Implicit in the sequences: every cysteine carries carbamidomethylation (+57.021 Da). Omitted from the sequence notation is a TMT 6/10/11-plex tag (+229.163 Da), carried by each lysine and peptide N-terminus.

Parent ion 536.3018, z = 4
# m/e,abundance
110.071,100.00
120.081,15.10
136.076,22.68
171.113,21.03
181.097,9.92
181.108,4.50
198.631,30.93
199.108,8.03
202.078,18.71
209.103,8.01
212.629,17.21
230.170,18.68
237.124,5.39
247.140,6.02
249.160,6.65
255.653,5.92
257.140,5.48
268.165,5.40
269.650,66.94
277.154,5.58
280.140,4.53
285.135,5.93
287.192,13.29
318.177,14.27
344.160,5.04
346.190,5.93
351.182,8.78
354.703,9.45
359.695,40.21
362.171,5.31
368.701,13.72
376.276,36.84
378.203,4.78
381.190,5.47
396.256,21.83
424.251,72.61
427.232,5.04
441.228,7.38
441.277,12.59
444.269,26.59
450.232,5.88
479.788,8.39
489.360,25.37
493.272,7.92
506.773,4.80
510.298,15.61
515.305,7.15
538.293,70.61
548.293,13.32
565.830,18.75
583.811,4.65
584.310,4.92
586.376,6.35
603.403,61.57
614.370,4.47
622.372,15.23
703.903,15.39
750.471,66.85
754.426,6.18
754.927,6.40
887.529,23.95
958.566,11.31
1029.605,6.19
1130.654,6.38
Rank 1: GHNPTYLTAAHFNLK [confident, 99%]
Modified residues: only the fixed ones
Formula: C93[13C]8H154N24[15N]2O25
Explained intensity: 89%
Backbone bonds with an ion: 14 of 14
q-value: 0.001
Explained peaks: immonium H = 110.071, b2 = 424.251, b3 = 538.293, b3²⁺ = 269.650, y4 = 750.471, y3 = 603.403, b5-H2O²⁺ = 359.695, y1 = 376.276, y5²⁺ = 444.269, y2 = 489.360, y5 = 887.529, immonium Y = 136.076, a2 = 396.256, int PT-CO = 171.113, y8²⁺ = 565.830, cleaved tag = 230.170, b2²⁺ = 212.629, a3 = 510.298, y10²⁺ = 703.903, y9²⁺ = 622.372, immonium F = 120.081, b4²⁺ = 318.177, b5²⁺ = 368.701, b8-H2O²⁺ = 548.293, b1 = 287.192, y6 = 958.566, int PT-H2O = 181.097, y6²⁺ = 479.788, int PT = 199.108, int AH = 209.103, b6-H2O²⁺ = 441.228, y7²⁺ = 515.305, int YL-CO = 249.160, y11²⁺ 13C = 754.927, y8 = 1130.654, y3-NH3 = 586.376, y7 = 1029.605, y11²⁺ = 754.426, int HF = 285.135, b6²⁺ = 450.232, int YL = 277.154, int HF-CO = 257.140, int TAAH = 381.190, int PTY = 362.171, int PTY-H2O = 344.160, b9-H2O²⁺ 13C = 584.310, b7²⁺ = 506.773, int TYL = 378.203, b9-H2O²⁺ = 583.811, int AAH = 280.140, int AH-CO = 181.108

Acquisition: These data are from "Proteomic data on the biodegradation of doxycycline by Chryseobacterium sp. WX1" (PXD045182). The sample was sourced from Chryseobacterium sp. P567. Experimental condition: strain: WX1; material: cells; time: 24 h; medium: doxycycline degradation medium. Proteolytic enzyme: trypsin. Peptides were fragmented with HCD and the spectra were recorded on Orbitrap Exploris 480.